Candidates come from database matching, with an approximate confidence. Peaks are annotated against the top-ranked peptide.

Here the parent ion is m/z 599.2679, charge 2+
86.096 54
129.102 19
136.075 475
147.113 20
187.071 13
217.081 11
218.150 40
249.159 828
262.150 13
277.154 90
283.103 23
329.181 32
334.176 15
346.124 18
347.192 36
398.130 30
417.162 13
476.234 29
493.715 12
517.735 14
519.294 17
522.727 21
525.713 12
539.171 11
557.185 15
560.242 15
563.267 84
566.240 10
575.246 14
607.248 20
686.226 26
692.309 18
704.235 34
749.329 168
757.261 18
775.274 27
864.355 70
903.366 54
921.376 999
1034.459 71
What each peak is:
* 147.113 = y1 +K
* 218.150 = y2 +A
* 347.192 = y3 +E
* 476.234 = y4 +E
* 563.267 = y5 +S
* 692.309 = y6 +E
* 749.329 = y7 +G
* 864.355 = y8 +D
* 921.376 = y9 +G
* 1034.459 = y10 +I
* 517.735 = y10 2+
* 277.154 = b2 +YI
* 334.176 = b3 +G
* 129.102 = y1-H2O
* 329.181 = y3-H2O
* 903.366 = y9-H2O
* 249.159 = a2
* 187.071 = int(GE)
* 217.081 = int(ES)
* 346.124 = int(ESE)
* 417.162 = int(SEEA)
* 86.096 = imm(L/I)
* 136.075 = imm(Y)
Proposed peptide: YIGDGESEEAK
Match confidence: very strong
Theoretical neutral mass: 1196.5197 Da
Explained intensity: 91%
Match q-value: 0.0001

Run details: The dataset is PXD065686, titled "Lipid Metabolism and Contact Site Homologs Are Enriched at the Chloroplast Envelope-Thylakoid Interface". The material is from Lathyrus oleraceus. Sample conditions: material: chloroplast membrane fraction; extract: sucrose gradient membrane fraction, in-gel tryptic digest. The enzyme used for digestion was trypsin. Acquired on Orbitrap Eclipse.